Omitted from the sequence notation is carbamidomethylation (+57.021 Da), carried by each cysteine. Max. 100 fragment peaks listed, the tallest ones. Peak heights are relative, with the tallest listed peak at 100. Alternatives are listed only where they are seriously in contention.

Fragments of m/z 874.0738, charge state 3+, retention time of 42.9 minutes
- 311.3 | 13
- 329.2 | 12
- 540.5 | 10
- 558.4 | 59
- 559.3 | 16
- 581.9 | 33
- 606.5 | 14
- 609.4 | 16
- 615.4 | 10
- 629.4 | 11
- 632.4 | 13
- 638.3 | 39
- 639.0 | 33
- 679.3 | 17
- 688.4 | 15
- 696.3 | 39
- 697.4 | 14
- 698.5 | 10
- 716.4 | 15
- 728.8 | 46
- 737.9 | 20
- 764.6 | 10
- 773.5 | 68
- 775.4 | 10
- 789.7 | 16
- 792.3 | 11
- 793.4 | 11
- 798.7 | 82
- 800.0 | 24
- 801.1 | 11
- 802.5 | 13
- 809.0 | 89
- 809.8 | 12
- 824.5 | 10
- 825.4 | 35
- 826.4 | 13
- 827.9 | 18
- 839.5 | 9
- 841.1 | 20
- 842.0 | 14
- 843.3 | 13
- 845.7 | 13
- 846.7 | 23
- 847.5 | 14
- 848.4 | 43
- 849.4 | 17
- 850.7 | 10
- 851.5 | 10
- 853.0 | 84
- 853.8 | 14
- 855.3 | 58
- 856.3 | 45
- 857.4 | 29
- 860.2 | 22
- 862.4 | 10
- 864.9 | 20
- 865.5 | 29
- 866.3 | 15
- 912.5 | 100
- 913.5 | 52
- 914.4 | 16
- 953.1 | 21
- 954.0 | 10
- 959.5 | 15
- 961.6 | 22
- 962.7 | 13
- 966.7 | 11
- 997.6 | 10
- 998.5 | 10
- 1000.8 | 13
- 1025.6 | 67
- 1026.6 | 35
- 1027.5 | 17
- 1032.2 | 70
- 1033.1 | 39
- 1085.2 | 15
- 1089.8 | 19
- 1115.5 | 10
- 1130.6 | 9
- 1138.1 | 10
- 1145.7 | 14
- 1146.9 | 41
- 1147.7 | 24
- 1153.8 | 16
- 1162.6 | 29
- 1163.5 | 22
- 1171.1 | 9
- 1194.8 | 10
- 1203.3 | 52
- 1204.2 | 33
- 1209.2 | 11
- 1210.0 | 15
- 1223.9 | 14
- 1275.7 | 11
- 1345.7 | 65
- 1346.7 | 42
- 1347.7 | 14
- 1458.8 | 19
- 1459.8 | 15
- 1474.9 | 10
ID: SKINDGTSYYTDIHLSESGMM(+15.99)VR
Posterior probability: 0.50
Other possibilities: SKINDGTSYYTDIHLSESGM(+15.99)MVR (confidence 0.45)
Measured neutral mass: 2619.200 Da
Marked peaks under the best match: [(311.3, "b3-H2O"), (558.4, "b5"), (559.3, "b5 iso1"), (581.9, "y10(2+)"), (609.4, "y5"), (615.4, "b6"), (638.3, "y11(2+)"), (696.3, "y6"), (697.4, "y6 iso1"), (716.4, "b7"), (775.4, "a8"), (798.7, "b14(2+)"), (825.4, "y7"), (826.4, "y7 iso1"), (827.9, "y14(2+)"), (855.3, "b15(2+)"), (912.5, "y8"), (913.5, "y8 iso1"), (953.1, "y16(2+)"), (997.6, "b18-H2O(2+)"), (1025.6, "y9"), (1026.6, "y9 iso1"), (1032.2, "y18(2+)"), (1089.8, "y19(2+)"), (1146.9, "y20(2+)"), (1162.6, "y10"), (1163.5, "y10 iso1"), (1203.3, "y21(2+)"), (1223.9, "b22(2+)"), (1275.7, "y11"), (1345.7, "b12"), (1346.7, "b12 iso1"), (1458.8, "b13"), (1459.8, "b13 iso1")]

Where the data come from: The biological material was derived from Cutibacterium granulosum DSM 20700. Peptides were generated by digestion with trypsin. Fragment spectra were generated by CID and measured on Orbitrap Fusion Lumos. Fragments were measured at unit resolution, so match them within 0.5 m/z.